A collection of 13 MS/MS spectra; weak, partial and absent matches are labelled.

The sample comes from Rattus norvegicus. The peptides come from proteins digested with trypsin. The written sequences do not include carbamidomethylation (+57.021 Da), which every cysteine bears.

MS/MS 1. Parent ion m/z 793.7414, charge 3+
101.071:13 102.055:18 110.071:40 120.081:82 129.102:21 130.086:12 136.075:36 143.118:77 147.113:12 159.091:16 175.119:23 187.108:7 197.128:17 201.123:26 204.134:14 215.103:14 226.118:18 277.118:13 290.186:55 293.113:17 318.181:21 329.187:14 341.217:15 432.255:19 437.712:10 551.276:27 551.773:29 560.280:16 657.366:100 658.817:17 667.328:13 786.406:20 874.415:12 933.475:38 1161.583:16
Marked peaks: 101.07 [a1]; 102.06 [imm(E)]; 110.07 [imm(H)]; 120.08 [imm(F)]; 175.12 [y1]; 187.11 [DV-28 internal]; 201.12 [IS internal]; 215.10 [DV internal]; 226.12 [PQ internal]; 277.12 [FE internal]; 329.19 [y6^2]; 341.22 [b3]; 432.26 [y4]; 437.71 [b7-17^2]; 551.28 [b9-18^2]; 551.77 [b9-17^2]; 560.28 [b9^2]; 657.37 [y6]; 658.82 [b11-17^2]; 667.33 [b11^2]; 786.41 [y7]; 874.42 [b7-17]; 933.48 [y8]; 1161.58 [y10]
Possible sequences:
1. QLVHHFEIDVDIFEPQGISR: fairly high, 90%

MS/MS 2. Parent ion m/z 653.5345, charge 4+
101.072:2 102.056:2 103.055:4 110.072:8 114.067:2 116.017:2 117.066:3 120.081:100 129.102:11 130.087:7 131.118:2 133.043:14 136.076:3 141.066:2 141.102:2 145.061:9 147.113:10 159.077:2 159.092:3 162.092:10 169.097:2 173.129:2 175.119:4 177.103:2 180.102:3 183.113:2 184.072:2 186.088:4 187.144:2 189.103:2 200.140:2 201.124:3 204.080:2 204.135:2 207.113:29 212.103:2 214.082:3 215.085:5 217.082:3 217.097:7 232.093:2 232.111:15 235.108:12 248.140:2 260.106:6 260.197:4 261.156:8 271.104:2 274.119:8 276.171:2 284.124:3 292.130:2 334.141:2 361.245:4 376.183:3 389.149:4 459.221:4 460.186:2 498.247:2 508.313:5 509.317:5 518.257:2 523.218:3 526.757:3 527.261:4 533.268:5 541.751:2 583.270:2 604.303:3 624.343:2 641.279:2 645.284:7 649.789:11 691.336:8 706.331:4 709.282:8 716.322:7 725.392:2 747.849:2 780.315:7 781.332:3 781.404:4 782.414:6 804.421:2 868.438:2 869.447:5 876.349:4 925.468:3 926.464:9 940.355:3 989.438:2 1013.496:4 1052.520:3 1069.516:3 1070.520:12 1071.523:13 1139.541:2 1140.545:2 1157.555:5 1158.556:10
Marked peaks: 102.06 [imm(E)]; 110.07 [imm(H)]; 129.10 [y1-18]; 130.09 [y1-17]; 133.04 [a1]; 147.11 [y1]; 204.14 [y2]; 232.11 [a2]; 260.11 [b2]; 261.16 [y3]; 376.18 [y4]; 389.15 [b3]; 459.22 [y5-64]; 460.19 [b4]; 523.22 [y5]; 541.75 [b9^2]; 583.27 [b10-18^2]; 641.28 [b11-17^2]; 645.28 [y7-64]; 649.79 [b11^2]; 706.33 [b12^2]; 709.28 [y7]; 716.32 [y8-64]; 780.32 [y8]; 876.35 [y9-64]; 940.36 [y9]; 989.44 [y10-64]
Possible sequences:
1. CVEAHKEEVTDLM(ox)LCAGEM(ox)DGGK: high, 99%

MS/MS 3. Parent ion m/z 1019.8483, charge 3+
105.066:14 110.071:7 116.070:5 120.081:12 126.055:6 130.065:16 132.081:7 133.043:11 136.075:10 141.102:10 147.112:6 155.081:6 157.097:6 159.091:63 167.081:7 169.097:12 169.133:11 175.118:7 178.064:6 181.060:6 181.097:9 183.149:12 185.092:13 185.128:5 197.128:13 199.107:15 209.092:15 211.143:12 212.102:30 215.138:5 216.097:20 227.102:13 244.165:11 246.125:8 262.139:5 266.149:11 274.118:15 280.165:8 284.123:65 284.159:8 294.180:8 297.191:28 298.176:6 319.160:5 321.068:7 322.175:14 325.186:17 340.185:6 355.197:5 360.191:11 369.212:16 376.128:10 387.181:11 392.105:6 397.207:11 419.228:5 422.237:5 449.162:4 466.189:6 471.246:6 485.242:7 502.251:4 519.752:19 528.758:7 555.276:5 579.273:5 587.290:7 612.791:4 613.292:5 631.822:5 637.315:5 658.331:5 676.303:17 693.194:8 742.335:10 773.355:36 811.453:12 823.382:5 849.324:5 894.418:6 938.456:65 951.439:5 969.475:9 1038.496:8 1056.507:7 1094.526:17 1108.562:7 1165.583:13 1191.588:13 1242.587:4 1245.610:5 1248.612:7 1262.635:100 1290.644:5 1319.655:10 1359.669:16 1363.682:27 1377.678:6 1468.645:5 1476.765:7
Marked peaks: 110.07 [imm(H)]; 133.04 [imm(C(cam))]; 136.08 [imm(Y)]; 159.09 [imm(W)]; 175.12 [y1]; 199.11 [a2]; 209.09 [b2-18]; 212.10 [PGG internal]; 227.10 [b2]; 266.15 [PVS-18 internal]; 284.12 [ADP internal]; 284.16 [PVS internal]; 322.18 [b3-18]; 325.19 [PGGL internal]; 340.19 [b3]; 360.19 [PVY internal]; 369.21 [ITPG internal]; 419.23 [b4-18]; 422.24 [PGGLP internal]; 449.16 [y3-17]; 466.19 [y3]; 579.27 [y4]; 587.29 [PPPSAH internal]; 631.82 [y11^2]; 742.34 [y5]; 938.46 [y7]; 1094.53 [b11-18]; 1108.56 [y9]; 1165.58 [y10]; 1245.61 [y11-17]; 1262.64 [y11]; 1290.64 [b13-18]; 1359.67 [y25^2]; 1363.68 [y12]; 1377.68 [b14-18]; 1476.77 [y13]
Possible sequences:
1. EPLPPPSAHADPVSWITPGGLPVYIMCR: fairly high, 90%

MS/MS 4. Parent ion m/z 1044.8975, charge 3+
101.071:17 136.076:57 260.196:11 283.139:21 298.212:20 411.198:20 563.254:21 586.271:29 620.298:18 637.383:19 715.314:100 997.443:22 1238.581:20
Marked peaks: 101.07 [imm(Q)]; 136.08 [imm(Y)]; 260.20 [y2]; 283.14 [PGQ internal]; 298.21 [ALL internal]; 411.20 [PGQQ internal]; 563.25 [b9^2]; 586.27 [b4]; 715.31 [b5]; 997.44 [b8]; 1238.58 [b10]
Possible sequences:
1. NRWEEPGQQLYNVEATSYALLALLLLK: low, 60%

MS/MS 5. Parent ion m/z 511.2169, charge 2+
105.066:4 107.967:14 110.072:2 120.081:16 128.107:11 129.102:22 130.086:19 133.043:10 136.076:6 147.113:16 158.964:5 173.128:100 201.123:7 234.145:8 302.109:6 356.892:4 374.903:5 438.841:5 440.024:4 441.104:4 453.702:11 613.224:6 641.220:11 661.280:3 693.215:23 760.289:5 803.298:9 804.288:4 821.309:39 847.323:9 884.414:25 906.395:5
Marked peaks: nothing assigned
Possible sequences: unidentified

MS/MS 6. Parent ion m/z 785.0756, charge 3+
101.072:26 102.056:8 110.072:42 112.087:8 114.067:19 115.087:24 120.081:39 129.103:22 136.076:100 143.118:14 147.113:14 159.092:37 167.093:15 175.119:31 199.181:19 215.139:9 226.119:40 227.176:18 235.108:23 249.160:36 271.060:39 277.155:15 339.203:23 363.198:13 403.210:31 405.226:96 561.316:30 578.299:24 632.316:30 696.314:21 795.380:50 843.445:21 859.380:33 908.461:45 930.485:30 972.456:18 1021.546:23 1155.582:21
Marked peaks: nothing assigned
Possible sequences: not identified

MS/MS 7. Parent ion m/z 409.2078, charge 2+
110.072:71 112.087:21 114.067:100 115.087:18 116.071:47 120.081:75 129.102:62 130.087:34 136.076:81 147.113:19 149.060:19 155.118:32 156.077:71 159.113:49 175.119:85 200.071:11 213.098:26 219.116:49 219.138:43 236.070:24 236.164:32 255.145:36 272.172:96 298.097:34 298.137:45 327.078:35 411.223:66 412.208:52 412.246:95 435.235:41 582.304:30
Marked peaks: nothing assigned
Possible sequences: unidentified

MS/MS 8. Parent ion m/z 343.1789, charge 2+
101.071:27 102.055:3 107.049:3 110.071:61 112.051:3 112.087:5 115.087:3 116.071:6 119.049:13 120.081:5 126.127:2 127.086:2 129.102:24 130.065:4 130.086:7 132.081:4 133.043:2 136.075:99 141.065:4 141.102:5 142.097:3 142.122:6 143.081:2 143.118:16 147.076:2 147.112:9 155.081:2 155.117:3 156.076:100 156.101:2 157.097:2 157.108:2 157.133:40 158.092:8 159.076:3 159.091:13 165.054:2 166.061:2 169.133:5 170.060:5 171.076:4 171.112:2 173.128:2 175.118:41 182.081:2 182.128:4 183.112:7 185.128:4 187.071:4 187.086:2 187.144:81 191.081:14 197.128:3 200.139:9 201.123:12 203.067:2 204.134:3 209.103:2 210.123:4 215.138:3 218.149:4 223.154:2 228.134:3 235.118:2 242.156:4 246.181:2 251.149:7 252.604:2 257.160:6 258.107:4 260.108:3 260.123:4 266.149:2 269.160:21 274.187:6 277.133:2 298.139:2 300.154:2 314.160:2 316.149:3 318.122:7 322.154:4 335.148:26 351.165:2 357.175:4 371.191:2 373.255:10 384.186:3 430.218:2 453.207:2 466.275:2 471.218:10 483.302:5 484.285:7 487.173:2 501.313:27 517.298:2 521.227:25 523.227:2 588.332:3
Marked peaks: nothing assigned
Possible sequences: unidentified

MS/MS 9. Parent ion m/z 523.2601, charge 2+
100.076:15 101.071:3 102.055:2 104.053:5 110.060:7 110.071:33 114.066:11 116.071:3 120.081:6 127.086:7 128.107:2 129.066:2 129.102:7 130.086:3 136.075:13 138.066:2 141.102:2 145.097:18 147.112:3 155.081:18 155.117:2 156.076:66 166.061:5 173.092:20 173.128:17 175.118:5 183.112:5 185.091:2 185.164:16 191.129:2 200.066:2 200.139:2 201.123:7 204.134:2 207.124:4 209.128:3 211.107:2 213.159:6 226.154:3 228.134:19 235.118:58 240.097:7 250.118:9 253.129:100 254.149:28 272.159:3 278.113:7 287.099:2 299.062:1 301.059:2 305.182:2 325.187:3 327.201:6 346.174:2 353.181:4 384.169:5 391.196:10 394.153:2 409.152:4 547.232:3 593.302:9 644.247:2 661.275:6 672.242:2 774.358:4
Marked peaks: nothing assigned
Possible sequences: unassigned

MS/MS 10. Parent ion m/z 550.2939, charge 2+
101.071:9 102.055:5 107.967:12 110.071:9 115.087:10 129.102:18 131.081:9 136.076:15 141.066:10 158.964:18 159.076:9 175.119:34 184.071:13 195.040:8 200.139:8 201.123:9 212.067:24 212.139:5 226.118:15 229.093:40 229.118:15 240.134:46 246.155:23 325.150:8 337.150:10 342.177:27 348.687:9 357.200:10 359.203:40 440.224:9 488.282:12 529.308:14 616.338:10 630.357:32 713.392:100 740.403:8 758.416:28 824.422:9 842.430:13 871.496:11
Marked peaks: 101.07 [imm(Q)]; 102.06 [imm(E)]; 131.08 [a2]; 141.07 [b2-18]; 159.08 [b2]; 175.12 [y1]; 201.12 [TV internal]; 226.12 [PQ internal]; 229.12 [VE internal]; 240.13 [b3-18]; 246.16 [y2]; 348.69 [y6-17^2]; 357.20 [y6^2]; 488.28 [y4]; 616.34 [y5]; 713.39 [y6]; 824.42 [y7-18]; 842.43 [y7]
Possible sequences:
1. GTVEPQLEAR: fairly high, 90%

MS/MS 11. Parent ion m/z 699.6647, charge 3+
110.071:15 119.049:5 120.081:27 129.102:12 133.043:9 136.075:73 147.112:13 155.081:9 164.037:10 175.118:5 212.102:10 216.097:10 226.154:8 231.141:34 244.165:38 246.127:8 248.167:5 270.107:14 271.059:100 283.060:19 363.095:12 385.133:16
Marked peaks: nothing assigned
Possible sequences: no reliable match

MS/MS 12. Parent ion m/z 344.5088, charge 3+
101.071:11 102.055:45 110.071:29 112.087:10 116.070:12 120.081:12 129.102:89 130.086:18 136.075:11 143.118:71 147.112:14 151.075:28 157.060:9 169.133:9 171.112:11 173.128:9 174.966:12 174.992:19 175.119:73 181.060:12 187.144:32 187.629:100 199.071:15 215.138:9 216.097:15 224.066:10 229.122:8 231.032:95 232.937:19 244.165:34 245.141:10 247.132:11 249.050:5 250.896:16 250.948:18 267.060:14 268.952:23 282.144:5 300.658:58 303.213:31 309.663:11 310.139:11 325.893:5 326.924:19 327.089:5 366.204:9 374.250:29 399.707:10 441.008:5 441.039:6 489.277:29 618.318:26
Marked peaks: 102.06 [imm(E)]; 112.09 [imm(R-17)]; 129.10 [y1-18]; 130.09 [y1-17]; 143.12 [a2]; 147.11 [y1]; 171.11 [b2]; 245.14 [y4^2]; 300.66 [y5-18^2]; 303.21 [y2]; 309.66 [y5^2]; 489.28 [y4]; 618.32 [y5]
Possible sequences:
1. AVGDAEEGRK: medium, 65%

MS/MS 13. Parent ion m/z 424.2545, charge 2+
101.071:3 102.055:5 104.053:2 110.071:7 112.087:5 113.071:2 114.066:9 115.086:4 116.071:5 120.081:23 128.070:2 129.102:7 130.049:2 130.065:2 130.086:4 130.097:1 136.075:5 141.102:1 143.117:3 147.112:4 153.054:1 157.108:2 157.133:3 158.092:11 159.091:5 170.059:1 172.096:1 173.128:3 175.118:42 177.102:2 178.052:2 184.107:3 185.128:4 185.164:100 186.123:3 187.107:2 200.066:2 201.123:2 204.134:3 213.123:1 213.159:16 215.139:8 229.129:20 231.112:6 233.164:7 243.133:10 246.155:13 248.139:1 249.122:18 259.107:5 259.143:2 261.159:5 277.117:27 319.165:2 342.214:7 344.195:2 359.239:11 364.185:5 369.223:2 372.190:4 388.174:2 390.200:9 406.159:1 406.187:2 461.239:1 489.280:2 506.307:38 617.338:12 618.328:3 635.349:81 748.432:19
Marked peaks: 102.06 [imm(E)]; 112.09 [imm(R-17)]; 120.08 [imm(F)]; 157.11 [y1-18]; 157.13 [LA-28 internal]; 158.09 [y1-17]; 175.12 [y1]; 185.13 [LA internal]; 185.16 [a2]; 213.16 [b2]; 215.14 [LE-28 internal]; 229.13 [y2-17]; 233.16 [FL-28 internal]; 243.13 [LE internal]; 246.16 [y2]; 249.12 [EF-28 internal]; 259.11 [EF-18 internal]; 261.16 [FL internal]; 277.12 [EF internal]; 342.21 [y3-17]; 359.24 [y3]; 372.19 [LEF-18 internal]; 390.20 [LEF internal]; 461.24 [EFLA internal]; 506.31 [y4]; 617.34 [y5-18]; 618.33 [y5-17]; 635.35 [y5]; 748.43 [y6]
Possible sequences:
1. VLEFLAR: low, 55%
2. VLFELAR: very low, 20%